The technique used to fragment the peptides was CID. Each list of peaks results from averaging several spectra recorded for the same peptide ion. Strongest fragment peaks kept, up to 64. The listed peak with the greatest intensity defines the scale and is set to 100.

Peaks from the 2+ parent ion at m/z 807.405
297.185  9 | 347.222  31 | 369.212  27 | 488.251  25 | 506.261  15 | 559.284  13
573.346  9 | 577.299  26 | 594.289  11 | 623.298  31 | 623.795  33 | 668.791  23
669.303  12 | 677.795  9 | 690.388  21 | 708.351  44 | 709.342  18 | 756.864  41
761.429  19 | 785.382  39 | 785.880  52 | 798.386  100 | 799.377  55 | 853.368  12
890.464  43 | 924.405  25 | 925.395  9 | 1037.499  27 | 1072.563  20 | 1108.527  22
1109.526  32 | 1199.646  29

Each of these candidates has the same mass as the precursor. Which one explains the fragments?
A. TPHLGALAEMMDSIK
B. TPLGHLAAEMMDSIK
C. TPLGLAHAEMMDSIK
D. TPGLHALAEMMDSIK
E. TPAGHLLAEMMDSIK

Option D: TPGLHALAEMMDSIK.

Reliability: 0.99
Fragment ions: 347.222: y3 | 853.368: y7 | 924.405: y8 | 1037.499: y9 | 1108.527: y10 | 623.298: y11(2+) | 708.351: y13(2+) | 756.864: y14(2+) | 369.212: b4 | 506.261: b5 | 577.299: b6 | 690.388: b7 | 761.429: b8 | 890.464: b9 | 677.795: b13(2+) | 488.251: b5-H2O | 559.284: b6-H2O | 668.791: b13-H2O(2+) | 798.386: precursor-H2O(2+) | 623.795: y11(2+)+i | 669.303: b13-H2O(2+)+i | 925.395: y8+i